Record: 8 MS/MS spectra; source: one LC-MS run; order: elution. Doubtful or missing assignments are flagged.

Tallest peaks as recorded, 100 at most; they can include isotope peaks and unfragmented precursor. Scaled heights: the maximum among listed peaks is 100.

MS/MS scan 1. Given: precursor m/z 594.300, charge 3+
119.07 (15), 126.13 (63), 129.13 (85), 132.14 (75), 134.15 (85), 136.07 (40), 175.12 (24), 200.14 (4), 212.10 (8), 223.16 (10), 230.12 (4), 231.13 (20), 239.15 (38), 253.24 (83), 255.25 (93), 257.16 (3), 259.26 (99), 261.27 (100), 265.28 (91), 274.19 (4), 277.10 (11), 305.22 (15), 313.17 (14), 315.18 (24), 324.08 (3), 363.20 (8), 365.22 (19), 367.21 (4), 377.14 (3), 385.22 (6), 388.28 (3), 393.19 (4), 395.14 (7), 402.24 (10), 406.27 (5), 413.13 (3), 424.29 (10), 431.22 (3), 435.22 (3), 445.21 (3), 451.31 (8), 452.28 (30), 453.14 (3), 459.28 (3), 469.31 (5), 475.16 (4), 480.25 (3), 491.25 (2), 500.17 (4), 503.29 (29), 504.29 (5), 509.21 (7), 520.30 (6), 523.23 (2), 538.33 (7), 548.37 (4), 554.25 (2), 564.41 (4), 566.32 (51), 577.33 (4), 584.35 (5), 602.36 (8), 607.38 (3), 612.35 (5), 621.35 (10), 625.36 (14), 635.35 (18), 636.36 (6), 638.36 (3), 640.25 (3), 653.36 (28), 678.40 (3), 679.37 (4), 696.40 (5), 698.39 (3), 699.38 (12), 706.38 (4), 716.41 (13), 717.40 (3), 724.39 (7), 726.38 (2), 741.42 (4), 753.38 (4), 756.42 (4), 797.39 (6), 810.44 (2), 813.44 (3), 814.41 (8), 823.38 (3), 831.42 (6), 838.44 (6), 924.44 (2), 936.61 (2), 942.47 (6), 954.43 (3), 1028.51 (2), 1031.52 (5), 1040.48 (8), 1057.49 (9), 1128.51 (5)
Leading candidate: no reliable match

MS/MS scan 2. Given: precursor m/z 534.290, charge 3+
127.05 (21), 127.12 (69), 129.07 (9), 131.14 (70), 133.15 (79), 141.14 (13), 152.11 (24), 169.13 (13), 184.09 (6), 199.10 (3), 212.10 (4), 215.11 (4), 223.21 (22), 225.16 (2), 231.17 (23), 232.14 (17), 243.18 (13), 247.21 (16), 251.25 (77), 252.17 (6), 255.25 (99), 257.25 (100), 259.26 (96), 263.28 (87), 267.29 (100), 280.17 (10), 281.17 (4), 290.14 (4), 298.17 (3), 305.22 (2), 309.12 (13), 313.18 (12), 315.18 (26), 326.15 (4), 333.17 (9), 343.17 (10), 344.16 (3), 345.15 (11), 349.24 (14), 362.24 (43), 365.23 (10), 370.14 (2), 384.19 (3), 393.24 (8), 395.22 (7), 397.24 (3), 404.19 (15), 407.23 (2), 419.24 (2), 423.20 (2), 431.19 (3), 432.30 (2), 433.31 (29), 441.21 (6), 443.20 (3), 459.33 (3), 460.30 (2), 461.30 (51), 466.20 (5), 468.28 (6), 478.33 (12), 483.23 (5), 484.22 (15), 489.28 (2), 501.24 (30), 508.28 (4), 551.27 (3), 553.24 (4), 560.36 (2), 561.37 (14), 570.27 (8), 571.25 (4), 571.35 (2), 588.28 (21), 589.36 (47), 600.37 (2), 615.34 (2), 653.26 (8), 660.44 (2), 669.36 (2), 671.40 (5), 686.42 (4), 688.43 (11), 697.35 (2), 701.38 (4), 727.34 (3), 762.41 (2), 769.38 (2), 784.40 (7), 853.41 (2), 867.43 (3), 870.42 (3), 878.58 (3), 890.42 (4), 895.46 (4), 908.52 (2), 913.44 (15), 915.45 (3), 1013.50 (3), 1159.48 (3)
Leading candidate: (tmtpro)-GVQVET(-h2o)ISPGDGR
Reliability: 0.80
Other possibilities: (tmtpro)-GVQVE(-h2o)TISPGDGR (0.05)
Too few site-determining ions to place the modification firmly.
Protein match: peptidylprolyl isomerase (Fkbp1a, A0A3L7HEZ0)
Peak assignments for the leading candidate: 133.15: tag reporter | 131.14: tag reporter | 127.12: tag reporter | 461.30: b(2) | 589.36: b(3) | 362.24: b(1) | 501.24: y(5) | 433.31: a(2) | 588.28: y(6) | 232.14: y(2) | 913.44: y(9) | 484.22: y(5)-NH3 | 404.19: y(4) | 561.37: a(3) | 688.43: b(4) | 570.27: y(6)-H2O | 784.40: y(8) | 671.40: b(4)-NH3 | 483.23: y(5)-H2O | 215.11: y(2)-NH3 | 571.25: y(6)-NH3 | 660.44: a(4) | 305.22: tag ion | 571.35: b(3)-H2O

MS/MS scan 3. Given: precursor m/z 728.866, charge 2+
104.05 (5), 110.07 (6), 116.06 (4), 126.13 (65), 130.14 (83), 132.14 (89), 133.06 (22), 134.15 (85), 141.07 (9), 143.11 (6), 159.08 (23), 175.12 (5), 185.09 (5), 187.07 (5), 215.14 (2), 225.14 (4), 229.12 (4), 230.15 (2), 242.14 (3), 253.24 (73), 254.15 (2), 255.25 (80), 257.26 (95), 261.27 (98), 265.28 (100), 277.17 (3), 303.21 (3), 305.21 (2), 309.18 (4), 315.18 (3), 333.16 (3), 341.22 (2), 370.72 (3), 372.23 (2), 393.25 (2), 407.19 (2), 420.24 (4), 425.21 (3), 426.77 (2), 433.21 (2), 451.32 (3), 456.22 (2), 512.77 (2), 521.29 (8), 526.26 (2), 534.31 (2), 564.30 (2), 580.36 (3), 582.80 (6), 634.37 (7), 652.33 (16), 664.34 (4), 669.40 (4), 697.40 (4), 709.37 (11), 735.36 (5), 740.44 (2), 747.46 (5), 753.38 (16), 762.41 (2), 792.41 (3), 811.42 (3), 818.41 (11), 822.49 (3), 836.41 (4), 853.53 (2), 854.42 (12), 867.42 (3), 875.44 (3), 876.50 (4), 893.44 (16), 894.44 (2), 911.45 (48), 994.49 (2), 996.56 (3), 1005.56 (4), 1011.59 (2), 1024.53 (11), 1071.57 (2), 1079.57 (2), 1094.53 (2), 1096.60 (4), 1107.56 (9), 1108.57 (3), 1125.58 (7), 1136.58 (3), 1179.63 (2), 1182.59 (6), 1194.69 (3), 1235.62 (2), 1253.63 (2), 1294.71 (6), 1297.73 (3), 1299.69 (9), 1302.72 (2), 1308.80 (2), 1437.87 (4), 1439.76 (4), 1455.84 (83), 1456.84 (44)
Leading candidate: (tmtpro)-DTMTTGLTGAAN
Reliability: 0.99
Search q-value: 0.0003; Protein match: Perilipin-4 (Plin4, A0A3L7HKZ8); Cleavage: one end was not made by the enzyme; Residues the ladder does not order: A11-N12
Peak assignments: 132.14: tag reporter | 134.15: tag reporter | 130.14: tag reporter | 126.13: tag reporter | 911.45: b(6) | 893.44: b(6)-H2O | 652.33: b(3) | 753.38: b(4) | 854.42: b(5) | 1024.53: b(7) | 1107.56: b(8)-H2O | 521.29: b(2) | 1125.58: b(8) | 1182.59: b(9) | 735.36: b(4)-H2O | 104.05: imm M | 187.07: y(2)-NH3 | 420.24: b(1) | 836.41: b(5)-H2O | 1108.57: b(8)-H2O iso1 | 894.44: b(6)-H2O iso1 | 305.21: tag ion | 1235.62: b(10)-H2O | 1253.63: b(10)

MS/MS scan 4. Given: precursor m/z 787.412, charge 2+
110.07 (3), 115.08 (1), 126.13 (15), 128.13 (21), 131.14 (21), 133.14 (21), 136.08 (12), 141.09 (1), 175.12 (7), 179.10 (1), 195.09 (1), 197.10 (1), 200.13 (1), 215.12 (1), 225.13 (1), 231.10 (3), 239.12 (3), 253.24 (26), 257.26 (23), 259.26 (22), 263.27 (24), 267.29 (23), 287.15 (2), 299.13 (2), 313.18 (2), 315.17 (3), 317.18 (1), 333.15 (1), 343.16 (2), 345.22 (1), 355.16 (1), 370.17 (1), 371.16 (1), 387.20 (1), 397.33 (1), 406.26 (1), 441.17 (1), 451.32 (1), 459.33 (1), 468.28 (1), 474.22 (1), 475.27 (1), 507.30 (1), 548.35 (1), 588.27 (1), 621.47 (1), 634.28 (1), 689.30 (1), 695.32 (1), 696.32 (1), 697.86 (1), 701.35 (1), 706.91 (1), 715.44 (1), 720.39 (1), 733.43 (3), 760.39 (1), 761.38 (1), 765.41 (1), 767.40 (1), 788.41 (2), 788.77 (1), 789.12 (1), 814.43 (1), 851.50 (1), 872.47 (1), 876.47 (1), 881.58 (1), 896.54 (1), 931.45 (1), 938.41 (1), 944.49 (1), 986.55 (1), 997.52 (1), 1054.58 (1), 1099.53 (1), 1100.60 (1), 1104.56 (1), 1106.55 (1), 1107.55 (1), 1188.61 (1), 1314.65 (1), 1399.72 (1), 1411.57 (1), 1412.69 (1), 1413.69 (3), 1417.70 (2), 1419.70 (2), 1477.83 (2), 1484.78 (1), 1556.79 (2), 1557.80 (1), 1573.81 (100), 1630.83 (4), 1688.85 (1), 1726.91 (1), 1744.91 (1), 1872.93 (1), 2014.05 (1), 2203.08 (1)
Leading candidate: (tmtpro)-YYEILNSPDR
Reliability: 0.45
Peak assignments: 1573.81: prec | 133.14: tag reporter | 128.13: tag reporter | 131.14: tag reporter | 126.13: tag reporter | 136.08: imm Y | 175.12: y(1) | 468.28: b(1) | 370.17: y(3)-NH3 | 986.55: b(5) | 1100.60: b(6) | 701.35: y(6) | 1107.55: y(9) iso1 | 387.20: y(3) | 1106.55: y(9) | 814.43: y(7) | 760.39: b(3) | 588.27: y(5) | 1399.72: b(9)

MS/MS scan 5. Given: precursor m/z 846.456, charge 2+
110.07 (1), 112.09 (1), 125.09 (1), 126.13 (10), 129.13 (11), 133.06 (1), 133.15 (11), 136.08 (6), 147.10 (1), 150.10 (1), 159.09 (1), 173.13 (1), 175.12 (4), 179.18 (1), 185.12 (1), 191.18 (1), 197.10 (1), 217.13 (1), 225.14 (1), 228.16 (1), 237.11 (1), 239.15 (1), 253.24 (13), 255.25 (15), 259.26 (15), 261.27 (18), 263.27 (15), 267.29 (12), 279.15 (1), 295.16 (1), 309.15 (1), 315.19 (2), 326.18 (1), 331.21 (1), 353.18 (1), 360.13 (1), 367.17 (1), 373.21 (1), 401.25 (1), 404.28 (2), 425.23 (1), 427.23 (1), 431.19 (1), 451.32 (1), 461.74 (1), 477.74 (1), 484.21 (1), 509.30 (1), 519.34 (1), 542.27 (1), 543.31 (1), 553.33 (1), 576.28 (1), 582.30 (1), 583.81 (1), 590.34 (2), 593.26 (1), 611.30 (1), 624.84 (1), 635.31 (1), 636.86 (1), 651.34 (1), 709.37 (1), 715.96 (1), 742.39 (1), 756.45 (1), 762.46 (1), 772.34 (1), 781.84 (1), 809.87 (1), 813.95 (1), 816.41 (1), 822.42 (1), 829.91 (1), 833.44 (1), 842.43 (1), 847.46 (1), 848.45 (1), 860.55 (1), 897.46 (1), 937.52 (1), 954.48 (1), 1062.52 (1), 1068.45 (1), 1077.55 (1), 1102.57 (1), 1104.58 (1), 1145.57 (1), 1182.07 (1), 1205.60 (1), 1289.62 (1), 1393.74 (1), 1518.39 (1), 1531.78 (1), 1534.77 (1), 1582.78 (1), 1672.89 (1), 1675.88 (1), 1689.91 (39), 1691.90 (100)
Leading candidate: (tmtpro)-VADENPFAQGALR
Reliability: 0.60
Peak assignments: 1691.90: prec | 129.13: tag reporter | 133.15: tag reporter | 126.13: tag reporter | 175.12: y(1) | 590.34: b(3) | 404.28: b(1) | 1102.57: y(10) | 112.09: imm R-NH3 | 1077.55: b(7) | 833.44: b(5) | 816.41: b(5)-NH3

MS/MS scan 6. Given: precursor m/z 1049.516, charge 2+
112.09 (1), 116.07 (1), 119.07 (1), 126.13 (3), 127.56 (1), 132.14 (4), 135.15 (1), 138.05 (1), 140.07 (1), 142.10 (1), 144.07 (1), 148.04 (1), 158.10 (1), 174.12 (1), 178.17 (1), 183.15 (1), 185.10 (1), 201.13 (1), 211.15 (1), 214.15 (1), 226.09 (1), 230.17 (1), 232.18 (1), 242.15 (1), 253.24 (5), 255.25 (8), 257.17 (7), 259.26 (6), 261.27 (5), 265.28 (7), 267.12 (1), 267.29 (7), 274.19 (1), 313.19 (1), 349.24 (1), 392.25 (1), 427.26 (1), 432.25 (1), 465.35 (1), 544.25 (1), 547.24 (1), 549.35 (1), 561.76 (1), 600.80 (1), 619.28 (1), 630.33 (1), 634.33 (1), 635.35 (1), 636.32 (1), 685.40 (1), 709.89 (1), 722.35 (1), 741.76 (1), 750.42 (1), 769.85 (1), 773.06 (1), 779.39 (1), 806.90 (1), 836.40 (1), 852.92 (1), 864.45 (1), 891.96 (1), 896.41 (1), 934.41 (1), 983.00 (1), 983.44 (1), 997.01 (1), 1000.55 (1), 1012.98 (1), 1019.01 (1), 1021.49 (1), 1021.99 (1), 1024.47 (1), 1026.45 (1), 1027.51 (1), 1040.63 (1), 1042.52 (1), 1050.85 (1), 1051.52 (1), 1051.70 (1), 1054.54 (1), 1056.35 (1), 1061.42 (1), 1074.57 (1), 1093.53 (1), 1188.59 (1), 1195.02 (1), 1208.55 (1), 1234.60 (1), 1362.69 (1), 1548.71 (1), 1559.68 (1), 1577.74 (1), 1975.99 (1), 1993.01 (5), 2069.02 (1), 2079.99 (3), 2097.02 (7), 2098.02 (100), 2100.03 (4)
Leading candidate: (tmtpro)-SENSGMNPIQTMTEVR
Reliability: 0.60
Peak assignments: 2098.02: prec | 132.14: tag reporter | 126.13: tag reporter | 1074.57: y(9) | 1024.47: b(7) | 1234.60: b(9) | 722.35: b(4) | 1188.59: y(10) | 779.39: b(5) | 392.25: b(1) | 1577.74: y(14) | 1362.69: b(10) | 135.15: tag reporter | 274.19: y(2)

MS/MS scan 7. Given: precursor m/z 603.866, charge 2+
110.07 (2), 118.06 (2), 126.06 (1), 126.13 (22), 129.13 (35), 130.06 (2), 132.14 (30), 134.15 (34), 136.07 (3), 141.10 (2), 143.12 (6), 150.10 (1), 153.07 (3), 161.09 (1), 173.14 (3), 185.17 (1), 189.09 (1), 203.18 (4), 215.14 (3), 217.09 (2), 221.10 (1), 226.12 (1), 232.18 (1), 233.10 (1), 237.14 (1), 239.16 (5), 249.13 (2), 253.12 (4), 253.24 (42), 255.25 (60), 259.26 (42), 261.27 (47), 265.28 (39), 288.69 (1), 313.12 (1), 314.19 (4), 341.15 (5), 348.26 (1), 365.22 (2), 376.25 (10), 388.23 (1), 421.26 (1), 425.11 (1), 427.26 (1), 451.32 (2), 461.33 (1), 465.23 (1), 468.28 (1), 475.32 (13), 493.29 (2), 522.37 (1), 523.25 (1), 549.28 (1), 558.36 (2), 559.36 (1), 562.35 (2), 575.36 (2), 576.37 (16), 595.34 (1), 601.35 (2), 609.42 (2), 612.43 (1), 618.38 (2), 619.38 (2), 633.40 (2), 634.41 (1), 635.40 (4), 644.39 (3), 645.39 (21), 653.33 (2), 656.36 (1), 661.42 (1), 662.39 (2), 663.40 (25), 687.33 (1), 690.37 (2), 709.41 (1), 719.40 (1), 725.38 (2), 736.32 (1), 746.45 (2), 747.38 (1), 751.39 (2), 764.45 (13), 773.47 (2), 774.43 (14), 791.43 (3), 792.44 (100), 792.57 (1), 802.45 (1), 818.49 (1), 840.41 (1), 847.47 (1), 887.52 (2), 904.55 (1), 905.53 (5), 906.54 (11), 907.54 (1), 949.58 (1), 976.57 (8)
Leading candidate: (tmtpro)-AVTSEIAVL
Reliability: 0.99
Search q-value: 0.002; Protein match: Dolichyl-diphosphooligosaccharide--protein glycosyltransferase subunit 1 (Rpn1, G3HID0); Cleavage: one end was not made by the enzyme; Residues the ladder does not order: A7-L9
Peak assignments: 792.44: b(5) | 129.13: tag reporter | 134.15: tag reporter | 132.14: tag reporter | 663.40: b(4) | 126.13: tag reporter | 645.39: b(4)-H2O | 576.37: b(3) | 774.43: b(5)-H2O | 475.32: b(2) | 764.45: a(5) | 376.25: b(1) | 905.53: b(6) | 635.40: a(4) | 558.36: b(3)-H2O | 887.52: b(6)-H2O | 348.26: a(1) | 559.36: b(3)-H2O iso1

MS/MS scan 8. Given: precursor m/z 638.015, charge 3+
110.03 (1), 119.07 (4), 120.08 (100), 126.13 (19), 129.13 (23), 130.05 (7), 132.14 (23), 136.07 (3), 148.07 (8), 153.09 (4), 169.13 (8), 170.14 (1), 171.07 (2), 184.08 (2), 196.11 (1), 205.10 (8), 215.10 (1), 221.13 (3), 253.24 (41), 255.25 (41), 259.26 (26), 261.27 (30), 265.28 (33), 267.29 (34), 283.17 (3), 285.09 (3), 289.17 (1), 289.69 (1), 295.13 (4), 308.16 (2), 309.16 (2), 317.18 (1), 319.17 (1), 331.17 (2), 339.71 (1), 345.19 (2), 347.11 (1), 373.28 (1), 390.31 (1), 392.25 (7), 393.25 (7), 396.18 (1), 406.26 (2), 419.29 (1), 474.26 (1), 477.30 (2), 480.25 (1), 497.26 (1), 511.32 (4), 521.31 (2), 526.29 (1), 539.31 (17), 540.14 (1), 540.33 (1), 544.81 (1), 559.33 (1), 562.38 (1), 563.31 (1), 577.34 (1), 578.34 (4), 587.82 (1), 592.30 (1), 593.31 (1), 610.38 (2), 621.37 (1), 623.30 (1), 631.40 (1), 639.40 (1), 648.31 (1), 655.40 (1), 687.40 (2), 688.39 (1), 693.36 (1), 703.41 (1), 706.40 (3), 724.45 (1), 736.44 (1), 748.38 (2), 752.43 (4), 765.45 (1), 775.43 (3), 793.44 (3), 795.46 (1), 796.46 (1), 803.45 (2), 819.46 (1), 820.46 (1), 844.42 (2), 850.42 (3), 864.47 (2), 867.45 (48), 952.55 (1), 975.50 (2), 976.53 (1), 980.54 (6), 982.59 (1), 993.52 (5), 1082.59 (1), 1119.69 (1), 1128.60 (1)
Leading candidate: (tmtpro)-TATQSAEITIPVTFE
Reliability: 0.75
Peak assignments: 120.08: imm F | 132.14: tag reporter | 129.13: tag reporter | 126.13: tag reporter | 993.52: b(7) | 578.34: b(3) | 295.13: y(2) | 793.44: b(5) | 706.40: b(4) | 775.43: b(5)-H2O | 864.47: b(6) | 406.26: b(1) | 477.30: b(2) | 975.50: b(7)-H2O | 396.18: y(3) | 592.30: y(5)

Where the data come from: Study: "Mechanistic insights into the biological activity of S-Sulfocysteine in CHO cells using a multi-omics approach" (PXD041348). The specimen is from Cricetulus griseus. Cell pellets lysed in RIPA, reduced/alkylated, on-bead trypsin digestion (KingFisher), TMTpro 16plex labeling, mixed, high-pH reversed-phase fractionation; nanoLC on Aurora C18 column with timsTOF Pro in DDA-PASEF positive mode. Recorded for this sample: run type: fraction series; strain: CHO-K1 GS; material: cells; extract: tryptic peptides, high pH reversed-phase fraction; fraction: fraction 2. The digestion used trypsin. Data were collected on timsTOF Pro.